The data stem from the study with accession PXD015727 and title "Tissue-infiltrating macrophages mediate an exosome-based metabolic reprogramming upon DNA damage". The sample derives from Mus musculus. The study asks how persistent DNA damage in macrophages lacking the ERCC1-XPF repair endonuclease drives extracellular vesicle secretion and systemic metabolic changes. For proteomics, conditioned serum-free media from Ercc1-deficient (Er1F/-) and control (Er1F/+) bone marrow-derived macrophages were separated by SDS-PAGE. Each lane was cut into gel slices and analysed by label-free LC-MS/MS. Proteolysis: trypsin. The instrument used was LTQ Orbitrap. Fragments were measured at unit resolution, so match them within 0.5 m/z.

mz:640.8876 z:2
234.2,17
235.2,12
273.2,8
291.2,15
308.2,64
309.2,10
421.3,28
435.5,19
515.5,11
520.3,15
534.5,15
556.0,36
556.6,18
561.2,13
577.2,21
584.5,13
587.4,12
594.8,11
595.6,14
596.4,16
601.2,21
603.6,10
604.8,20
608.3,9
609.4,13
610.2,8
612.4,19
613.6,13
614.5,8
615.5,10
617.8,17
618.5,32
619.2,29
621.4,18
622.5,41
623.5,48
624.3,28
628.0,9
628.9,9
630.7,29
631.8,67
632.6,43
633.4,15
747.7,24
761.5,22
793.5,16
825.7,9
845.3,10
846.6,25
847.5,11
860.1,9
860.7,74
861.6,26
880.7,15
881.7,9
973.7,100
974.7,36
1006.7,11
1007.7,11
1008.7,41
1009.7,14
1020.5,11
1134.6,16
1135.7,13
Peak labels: 435.5 -> y3, 534.5 -> y4, 761.5 -> y6, 860.7 -> y7, 973.7 -> y8, 584.5 -> y9^2, 308.2 -> b2, 421.3 -> b3, 520.3 -> b4, 747.7 -> b6, 846.6 -> b7, 1006.7 -> b8, 1134.6 -> b9, 631.8 -> prec-H2O^2, 847.5 -> b7 13C, 861.6 -> y7 13C, 974.7 -> y8 13C, 1135.7 -> b9 13C
Best match: LH[Carbamidomethyl]IVQVVC[Carbamidomethyl]KK
Est. probability: 35%
Also possible: [Carbamidomethyl]-LHIVQVVC[Carbamidomethyl]KK - 35%; something unlisted - 30%
Measured neutral mass: 1279.761 Da